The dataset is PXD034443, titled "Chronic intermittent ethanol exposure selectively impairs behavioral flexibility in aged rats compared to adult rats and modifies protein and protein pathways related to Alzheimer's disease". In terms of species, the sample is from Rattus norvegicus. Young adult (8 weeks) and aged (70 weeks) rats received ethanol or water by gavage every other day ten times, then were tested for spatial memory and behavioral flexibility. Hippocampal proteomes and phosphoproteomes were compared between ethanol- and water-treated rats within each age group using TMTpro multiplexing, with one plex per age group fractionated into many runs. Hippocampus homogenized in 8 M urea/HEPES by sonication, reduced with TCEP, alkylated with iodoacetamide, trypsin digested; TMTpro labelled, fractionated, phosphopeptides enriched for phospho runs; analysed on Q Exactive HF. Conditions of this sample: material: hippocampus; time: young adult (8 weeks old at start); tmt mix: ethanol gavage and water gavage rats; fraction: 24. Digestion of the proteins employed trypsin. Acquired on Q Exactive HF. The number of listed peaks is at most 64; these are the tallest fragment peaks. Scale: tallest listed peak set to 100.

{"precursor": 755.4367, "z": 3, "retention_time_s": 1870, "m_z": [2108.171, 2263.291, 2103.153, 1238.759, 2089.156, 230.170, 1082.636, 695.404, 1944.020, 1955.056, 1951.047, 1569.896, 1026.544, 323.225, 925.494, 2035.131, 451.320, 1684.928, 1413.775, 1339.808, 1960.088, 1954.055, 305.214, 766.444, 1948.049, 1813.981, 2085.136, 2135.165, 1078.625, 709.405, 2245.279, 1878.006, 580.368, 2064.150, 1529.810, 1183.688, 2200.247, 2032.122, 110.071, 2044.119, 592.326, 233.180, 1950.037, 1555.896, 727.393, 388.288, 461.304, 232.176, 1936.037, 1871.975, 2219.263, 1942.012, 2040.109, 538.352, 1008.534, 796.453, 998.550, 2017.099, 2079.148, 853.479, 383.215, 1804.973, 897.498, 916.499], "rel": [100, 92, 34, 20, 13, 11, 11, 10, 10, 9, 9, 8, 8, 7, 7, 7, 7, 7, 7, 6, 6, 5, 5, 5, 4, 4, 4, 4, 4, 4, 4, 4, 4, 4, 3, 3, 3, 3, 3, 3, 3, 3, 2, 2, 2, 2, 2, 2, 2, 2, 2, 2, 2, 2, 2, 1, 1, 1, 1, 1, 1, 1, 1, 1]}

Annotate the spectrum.
305.214 -> tag ion | 451.320 -> y(1) | 695.404 -> b(3) | 709.405 -> y(3) | 796.453 -> b(4) | 897.498 -> a(5) | 925.494 -> b(5) | 998.550 -> a(6) | 1008.534 -> b(6)-H2O | 1026.544 -> b(6) | 1238.759 -> y(5) | 1339.808 -> y(6) | 1555.896 -> b(8) | 1569.896 -> y(8) | 1684.928 -> b(9) | 1813.981 -> b(10)

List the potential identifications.
FK[TMTpro]DTETPK[TMTpro]EEK[TMTpro] (99%)

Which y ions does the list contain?
y1, y3, y5, y6 and y8.